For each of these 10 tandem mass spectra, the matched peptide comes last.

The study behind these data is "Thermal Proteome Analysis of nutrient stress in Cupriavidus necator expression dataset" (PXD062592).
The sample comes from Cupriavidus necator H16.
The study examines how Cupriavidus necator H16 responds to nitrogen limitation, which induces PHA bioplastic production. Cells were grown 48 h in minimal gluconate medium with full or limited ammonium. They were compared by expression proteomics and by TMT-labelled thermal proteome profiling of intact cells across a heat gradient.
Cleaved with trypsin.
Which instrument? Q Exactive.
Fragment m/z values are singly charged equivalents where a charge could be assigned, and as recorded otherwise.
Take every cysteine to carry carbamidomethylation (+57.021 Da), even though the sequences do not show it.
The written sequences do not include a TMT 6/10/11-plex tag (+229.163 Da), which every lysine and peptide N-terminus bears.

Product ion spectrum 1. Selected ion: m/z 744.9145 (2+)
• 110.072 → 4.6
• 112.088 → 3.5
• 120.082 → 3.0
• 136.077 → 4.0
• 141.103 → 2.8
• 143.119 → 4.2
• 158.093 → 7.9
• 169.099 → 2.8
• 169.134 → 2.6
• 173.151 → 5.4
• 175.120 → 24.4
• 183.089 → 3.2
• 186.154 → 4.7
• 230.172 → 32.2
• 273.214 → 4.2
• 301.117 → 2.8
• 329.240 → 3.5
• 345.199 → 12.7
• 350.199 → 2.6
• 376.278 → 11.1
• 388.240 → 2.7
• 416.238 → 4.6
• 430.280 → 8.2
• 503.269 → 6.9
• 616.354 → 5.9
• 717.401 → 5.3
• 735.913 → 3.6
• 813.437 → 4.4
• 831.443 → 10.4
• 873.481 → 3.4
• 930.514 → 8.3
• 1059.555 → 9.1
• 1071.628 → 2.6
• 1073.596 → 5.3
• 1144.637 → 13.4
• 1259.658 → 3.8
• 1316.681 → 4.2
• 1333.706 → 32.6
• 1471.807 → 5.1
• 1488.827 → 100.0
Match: DASLTNVELAAR
P(correct): 99%
Mods: only the fixed ones
Bond coverage: 9 of 11
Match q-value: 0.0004
Residues the ladder does not order: L9-A11
Fragment ions: 112.088 [imm. R-NH3] | 158.093 [y1-NH3] | 175.120 [y1] | 230.172 [intact tag] | 345.199 [b1] | 388.240 [a2] | 416.238 [b2] | 430.280 [y4] | 503.269 [b3] | 616.354 [b4] | 717.401 [b5] | 735.913 [precursor-H2O^2] | 813.437 [b6-H2O] | 831.443 [b6] | 873.481 [y8] | 930.514 [b7] | 1059.555 [b8] | 1073.596 [y10] | 1144.637 [y11] | 1488.827 [precursor]

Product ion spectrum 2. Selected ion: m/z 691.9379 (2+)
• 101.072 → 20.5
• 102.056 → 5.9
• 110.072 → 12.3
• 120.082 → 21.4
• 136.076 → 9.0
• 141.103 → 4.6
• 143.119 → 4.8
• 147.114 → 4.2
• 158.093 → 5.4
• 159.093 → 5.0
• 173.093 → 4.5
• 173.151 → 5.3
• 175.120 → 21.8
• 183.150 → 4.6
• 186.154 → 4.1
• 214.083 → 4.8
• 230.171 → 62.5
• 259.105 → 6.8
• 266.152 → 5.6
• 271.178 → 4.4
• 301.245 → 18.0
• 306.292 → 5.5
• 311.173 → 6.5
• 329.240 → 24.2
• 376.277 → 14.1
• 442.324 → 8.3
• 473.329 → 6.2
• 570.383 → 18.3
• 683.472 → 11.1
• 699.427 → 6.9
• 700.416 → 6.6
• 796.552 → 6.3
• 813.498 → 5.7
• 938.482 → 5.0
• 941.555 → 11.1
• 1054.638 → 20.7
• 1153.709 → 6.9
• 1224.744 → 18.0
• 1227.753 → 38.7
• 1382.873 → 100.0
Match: VIQLLNGQLR
P(correct): 99%
Mods: only the fixed ones
Bond coverage: 6 of 9
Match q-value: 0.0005
Residues the ladder does not order: N6-L9
Fragment ions: 101.072 [imm. Q] | 158.093 [y1-NH3] | 175.120 [y1] | 230.171 [intact tag] | 271.178 [y2-NH3] | 301.245 [a1] | 329.240 [b1] | 442.324 [b2] | 570.383 [b3] | 683.472 [b4] | 700.416 [y6] | 796.552 [b5] | 813.498 [y7] | 941.555 [y8] | 1054.638 [y9] | 1382.873 [precursor]

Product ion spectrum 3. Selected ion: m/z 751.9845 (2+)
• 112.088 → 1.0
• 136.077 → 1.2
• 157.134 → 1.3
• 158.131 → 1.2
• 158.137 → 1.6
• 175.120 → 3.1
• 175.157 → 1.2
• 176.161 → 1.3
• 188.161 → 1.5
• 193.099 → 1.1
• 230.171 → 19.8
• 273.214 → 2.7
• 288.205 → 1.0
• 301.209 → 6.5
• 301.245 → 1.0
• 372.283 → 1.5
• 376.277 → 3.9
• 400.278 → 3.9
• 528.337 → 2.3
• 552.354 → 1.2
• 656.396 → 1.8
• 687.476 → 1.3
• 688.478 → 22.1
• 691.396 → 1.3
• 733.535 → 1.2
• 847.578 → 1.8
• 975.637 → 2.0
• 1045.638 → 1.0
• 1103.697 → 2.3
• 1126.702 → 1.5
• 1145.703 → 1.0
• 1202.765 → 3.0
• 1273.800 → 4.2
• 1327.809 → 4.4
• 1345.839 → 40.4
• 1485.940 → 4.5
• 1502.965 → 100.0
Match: AVQQNKK
P(correct): 90%
Mods: only the fixed ones
Bond coverage: 6 of 6
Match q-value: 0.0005
Residues the ladder does not order: none
Fragment ions: 230.171 [intact tag] | 273.214 [a1] | 301.209 [b1] | 372.283 [a2] | 376.277 [y1] | 400.278 [b2] | 528.337 [b3] | 552.354 [y5^2] | 656.396 [b4] | 733.535 [y2] | 847.578 [y3] | 975.637 [y4] | 1103.697 [y5] | 1202.765 [y6] | 1502.965 [precursor]

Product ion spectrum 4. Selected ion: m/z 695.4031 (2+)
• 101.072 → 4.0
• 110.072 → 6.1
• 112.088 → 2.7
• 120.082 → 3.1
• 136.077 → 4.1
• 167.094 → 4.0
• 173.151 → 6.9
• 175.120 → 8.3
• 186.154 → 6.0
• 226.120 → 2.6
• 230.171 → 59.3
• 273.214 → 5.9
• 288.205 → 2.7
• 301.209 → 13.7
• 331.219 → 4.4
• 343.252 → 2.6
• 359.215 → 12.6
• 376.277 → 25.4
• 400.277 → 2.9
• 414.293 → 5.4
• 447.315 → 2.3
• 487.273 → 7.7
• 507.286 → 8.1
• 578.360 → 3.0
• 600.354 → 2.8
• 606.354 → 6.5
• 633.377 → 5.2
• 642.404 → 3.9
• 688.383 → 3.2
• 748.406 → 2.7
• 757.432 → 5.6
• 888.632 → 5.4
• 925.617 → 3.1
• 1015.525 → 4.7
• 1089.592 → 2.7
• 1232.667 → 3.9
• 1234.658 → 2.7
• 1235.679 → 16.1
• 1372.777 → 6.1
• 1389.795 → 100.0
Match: AIIDDQEK
P(correct): 99%
Mods: only the fixed ones
Bond coverage: 5 of 7
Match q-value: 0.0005
Residues the ladder does not order: I3-D4, Q6-E7
Fragment ions: 101.072 [imm. Q] | 230.171 [intact tag] | 273.214 [a1] | 301.209 [b1] | 376.277 [y1] | 414.293 [b2] | 633.377 [y3] | 642.404 [b4] | 748.406 [y4] | 757.432 [b5] | 1389.795 [precursor]

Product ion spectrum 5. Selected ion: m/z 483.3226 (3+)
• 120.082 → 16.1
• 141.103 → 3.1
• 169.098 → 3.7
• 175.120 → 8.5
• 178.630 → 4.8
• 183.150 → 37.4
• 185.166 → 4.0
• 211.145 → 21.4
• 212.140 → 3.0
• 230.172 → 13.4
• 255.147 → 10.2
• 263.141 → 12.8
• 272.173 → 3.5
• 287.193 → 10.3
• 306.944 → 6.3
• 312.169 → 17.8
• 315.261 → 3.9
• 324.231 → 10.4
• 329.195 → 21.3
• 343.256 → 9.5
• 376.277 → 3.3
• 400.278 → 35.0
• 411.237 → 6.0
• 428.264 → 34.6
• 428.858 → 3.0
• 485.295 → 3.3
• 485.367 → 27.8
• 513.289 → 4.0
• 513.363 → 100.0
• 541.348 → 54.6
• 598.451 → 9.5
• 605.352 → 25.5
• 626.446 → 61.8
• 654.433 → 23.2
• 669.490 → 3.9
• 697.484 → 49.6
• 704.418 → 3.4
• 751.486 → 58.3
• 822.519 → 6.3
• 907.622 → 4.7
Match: LGLIAPILVGPR
P(correct): 99%
Mods: only the fixed ones
Bond coverage: 11 of 11
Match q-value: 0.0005
Residues the ladder does not order: none
Fragment ions: 141.103 [internal AP-CO] | 169.098 [internal AP] | 175.120 [y1] | 183.150 [internal PI-CO] | 211.145 [internal PI] | 230.172 [intact tag] | 255.147 [y2-NH3] | 272.173 [y2] | 312.169 [y3-NH3] | 315.261 [a1] | 324.231 [internal PIL] | 329.195 [y3] | 343.256 [b1] | 400.278 [b2] | 411.237 [y4-NH3] | 428.264 [y4] | 485.367 [a3] | 513.363 [b3] | 541.348 [y5] | 598.451 [a4] | 626.446 [b4] | 654.433 [y6] | 669.490 [a5] | 697.484 [b5] | 751.486 [y7] | 822.519 [y8] | 907.622 [b7]

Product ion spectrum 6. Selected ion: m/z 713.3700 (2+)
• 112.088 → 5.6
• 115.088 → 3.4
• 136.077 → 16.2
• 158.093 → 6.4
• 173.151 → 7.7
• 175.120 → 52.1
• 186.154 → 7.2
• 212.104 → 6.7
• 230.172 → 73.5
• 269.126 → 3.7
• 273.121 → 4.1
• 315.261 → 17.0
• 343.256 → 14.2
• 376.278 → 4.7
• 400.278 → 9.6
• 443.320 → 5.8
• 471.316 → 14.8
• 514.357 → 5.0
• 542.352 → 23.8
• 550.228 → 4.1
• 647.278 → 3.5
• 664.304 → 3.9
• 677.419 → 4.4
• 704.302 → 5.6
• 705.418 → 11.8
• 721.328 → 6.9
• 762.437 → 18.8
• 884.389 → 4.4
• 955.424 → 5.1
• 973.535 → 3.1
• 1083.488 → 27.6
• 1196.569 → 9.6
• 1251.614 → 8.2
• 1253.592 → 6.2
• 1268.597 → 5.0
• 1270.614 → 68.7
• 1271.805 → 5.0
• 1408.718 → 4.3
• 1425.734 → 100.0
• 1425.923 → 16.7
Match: IGAAYGPNYDR
P(correct): 99%
Mods: only the fixed ones
Bond coverage: 8 of 10
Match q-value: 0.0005
Residues the ladder does not order: P7-N8, Y9-D10
Fragment ions: 112.088 [imm. R-NH3] | 136.077 [imm. Y] | 158.093 [y1-NH3] | 175.120 [y1] | 212.104 [internal PN] | 230.172 [intact tag] | 269.126 [internal GPN] | 273.121 [y2-NH3] | 315.261 [a1] | 343.256 [b1] | 400.278 [b2] | 443.320 [a3] | 471.316 [b3] | 514.357 [a4] | 542.352 [b4] | 550.228 [y4-NH3] | 647.278 [y5-NH3] | 664.304 [y5] | 677.419 [a5] | 704.302 [y6-NH3] | 705.418 [b5] | 721.328 [y6] | 762.437 [b6] | 884.389 [y7] | 955.424 [y8] | 973.535 [b8] | 1083.488 [y10] | 1251.614 [b10] | 1425.734 [precursor]

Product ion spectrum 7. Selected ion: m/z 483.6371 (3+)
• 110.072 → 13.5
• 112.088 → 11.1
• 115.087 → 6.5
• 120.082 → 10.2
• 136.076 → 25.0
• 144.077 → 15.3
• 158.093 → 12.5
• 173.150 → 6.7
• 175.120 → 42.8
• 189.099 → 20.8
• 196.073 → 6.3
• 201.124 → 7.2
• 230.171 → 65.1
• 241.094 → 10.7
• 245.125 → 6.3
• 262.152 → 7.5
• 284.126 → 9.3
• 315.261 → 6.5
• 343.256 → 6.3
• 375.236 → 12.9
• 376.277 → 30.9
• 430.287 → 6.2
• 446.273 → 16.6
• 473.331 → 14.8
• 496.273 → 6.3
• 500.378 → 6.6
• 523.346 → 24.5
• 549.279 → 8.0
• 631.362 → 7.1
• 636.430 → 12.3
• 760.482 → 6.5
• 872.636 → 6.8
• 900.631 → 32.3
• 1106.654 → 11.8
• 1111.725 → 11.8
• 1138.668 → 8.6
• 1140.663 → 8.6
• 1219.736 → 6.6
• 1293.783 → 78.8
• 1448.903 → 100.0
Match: ISLKPNYR
P(correct): 98%
Mods: only the fixed ones
Bond coverage: 5 of 7
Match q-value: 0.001
Residues the ladder does not order: L3-K4, P5-N6
Fragment ions: 112.088 [imm. R-NH3] | 136.076 [imm. Y] | 158.093 [y1-NH3] | 175.120 [y1] | 230.171 [intact tag] | 315.261 [a1] | 343.256 [b1] | 430.287 [b2] | 549.279 [y4] | 872.636 [a4] | 900.631 [b4] | 1106.654 [y7] | 1111.725 [b6] | 1448.903 [precursor]

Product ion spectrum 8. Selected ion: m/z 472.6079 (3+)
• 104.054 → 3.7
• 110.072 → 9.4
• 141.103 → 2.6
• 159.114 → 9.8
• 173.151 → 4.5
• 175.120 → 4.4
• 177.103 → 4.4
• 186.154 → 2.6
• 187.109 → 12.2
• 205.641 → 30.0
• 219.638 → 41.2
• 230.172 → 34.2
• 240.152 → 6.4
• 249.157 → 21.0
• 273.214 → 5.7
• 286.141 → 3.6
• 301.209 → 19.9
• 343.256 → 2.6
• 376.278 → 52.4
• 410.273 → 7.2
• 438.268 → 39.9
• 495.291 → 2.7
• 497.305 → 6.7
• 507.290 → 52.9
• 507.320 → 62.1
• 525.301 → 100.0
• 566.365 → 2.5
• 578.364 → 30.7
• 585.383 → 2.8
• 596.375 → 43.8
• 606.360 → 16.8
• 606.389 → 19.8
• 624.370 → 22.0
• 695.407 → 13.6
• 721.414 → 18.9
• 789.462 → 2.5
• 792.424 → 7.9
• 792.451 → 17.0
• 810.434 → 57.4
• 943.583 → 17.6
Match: AHSVADVMK
P(correct): 99%
Mods: only the fixed ones
Bond coverage: 8 of 8
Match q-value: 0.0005
Residues the ladder does not order: none
Fragment ions: 104.054 [imm. M] | 110.072 [imm. H] | 159.114 [internal SV-CO] | 187.109 [internal SV] | 219.638 [b2^2] | 230.172 [intact tag] | 273.214 [a1] | 286.141 [internal VAD] | 301.209 [b1] | 376.278 [y1] | 410.273 [a2] | 438.268 [b2] | 497.305 [a3] | 507.290 [b3-H2O] | 507.320 [y2] | 525.301 [b3] | 596.375 [a4] | 606.360 [b4-H2O] | 606.389 [y3] | 624.370 [b4] | 695.407 [b5] | 721.414 [y4] | 792.424 [b6-H2O] | 792.451 [y5] | 810.434 [b6]

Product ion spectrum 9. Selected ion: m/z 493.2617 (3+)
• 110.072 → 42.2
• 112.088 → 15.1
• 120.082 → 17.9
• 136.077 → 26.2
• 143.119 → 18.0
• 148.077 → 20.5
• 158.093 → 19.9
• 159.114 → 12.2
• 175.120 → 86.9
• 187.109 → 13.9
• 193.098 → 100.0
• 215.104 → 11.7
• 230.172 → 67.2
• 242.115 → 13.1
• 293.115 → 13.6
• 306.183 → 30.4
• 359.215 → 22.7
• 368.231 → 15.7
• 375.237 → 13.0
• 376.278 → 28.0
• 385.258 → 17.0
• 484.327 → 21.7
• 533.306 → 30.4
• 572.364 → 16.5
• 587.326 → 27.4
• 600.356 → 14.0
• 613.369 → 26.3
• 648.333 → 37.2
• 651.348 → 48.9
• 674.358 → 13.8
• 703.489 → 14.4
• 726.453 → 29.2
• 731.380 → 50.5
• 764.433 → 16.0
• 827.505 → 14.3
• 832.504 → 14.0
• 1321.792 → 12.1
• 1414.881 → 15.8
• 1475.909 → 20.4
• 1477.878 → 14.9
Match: ELDSGVDGTLSR
P(correct): 99%
Mods: only the fixed ones
Bond coverage: 8 of 11
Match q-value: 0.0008
Residues the ladder does not order: L2-D3, G8-T9, L10-S11
Fragment ions: 112.088 [imm. R-NH3] | 158.093 [y1-NH3] | 175.120 [y1] | 230.172 [intact tag] | 359.215 [b1] | 375.237 [y3] | 533.306 [y5] | 587.326 [b3] | 648.333 [y6] | 674.358 [b4] | 731.380 [b5]

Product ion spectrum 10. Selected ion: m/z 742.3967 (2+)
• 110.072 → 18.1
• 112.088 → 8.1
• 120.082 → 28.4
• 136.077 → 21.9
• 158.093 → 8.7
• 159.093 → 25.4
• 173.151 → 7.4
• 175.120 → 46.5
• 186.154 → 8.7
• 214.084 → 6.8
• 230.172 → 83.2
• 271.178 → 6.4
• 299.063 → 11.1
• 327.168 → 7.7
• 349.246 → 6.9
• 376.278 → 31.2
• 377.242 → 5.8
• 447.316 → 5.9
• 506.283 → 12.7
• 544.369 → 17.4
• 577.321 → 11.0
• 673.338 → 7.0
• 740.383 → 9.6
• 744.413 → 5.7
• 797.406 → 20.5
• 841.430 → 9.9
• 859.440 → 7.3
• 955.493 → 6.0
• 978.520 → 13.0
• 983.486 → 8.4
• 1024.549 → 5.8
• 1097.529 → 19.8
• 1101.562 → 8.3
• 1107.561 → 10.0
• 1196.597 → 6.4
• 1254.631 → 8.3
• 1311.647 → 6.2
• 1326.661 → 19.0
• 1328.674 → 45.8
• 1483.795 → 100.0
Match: FEAYGWNVIR
P(correct): 99%
Mods: only the fixed ones
Bond coverage: 9 of 9
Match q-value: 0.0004
Residues the ladder does not order: none
Fragment ions: 112.088 [imm. R-NH3] | 120.082 [imm. F] | 136.077 [imm. Y] | 158.093 [y1-NH3] | 159.093 [imm. W] | 175.120 [y1] | 230.172 [intact tag] | 271.178 [y2-NH3] | 349.246 [a1] | 377.242 [b1] | 506.283 [b2] | 577.321 [b3] | 740.383 [b4] | 744.413 [y6] | 797.406 [b5] | 955.493 [a6] | 978.520 [y8] | 983.486 [b6] | 1097.529 [b7] | 1107.561 [y9] | 1196.597 [b8] | 1483.795 [precursor]